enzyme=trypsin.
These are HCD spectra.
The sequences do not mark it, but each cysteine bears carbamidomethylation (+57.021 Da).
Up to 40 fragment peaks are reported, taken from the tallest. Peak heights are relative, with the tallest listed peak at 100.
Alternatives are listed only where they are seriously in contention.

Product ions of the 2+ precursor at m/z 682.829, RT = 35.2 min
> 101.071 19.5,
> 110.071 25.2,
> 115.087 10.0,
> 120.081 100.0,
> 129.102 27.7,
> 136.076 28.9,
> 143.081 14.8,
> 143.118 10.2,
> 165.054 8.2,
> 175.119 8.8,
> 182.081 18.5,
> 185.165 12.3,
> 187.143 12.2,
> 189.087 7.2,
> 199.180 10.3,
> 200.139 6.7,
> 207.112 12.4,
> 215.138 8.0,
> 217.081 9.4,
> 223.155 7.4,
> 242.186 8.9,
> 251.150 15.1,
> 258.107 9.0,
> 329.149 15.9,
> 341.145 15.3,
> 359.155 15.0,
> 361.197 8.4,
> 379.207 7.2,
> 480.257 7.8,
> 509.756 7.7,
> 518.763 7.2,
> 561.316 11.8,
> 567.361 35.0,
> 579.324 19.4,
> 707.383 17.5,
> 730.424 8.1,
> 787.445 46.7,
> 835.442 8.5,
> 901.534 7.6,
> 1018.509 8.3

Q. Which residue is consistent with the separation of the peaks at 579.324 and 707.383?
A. The two peaks differ by 128.059; this matches glutamine (Q), residue mass 128.059.

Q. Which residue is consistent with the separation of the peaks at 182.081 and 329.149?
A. The residue matching the gap of 147.068 is phenylalanine (F), residue mass 147.068.

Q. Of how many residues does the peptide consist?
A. The peptide is 11 residues long.

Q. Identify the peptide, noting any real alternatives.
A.
1) HLQTVQQNSFY | strong

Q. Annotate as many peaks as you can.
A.
* 101.071 = immonium Q
* 110.071 = immonium H
* 120.081 = immonium F
* 136.076 = immonium Y
* 182.081 = y1
* 223.155 = a2
* 251.150 = b2
* 329.149 = y2
* 361.197 = b3-H2O
* 379.207 = b3
* 480.257 = b4
* 509.756 = b9-H2O++
* 518.763 = b9++
* 561.316 = b5-H2O
* 579.324 = b5
* 707.383 = b6
* 835.442 = b7
* 1018.509 = b9-H2O

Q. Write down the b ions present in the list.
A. b2, b3, b4, b5, b6, b7 and b9.

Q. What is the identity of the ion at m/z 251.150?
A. m/z 251.150: b2, the first 2 residues (HL), charge 1+.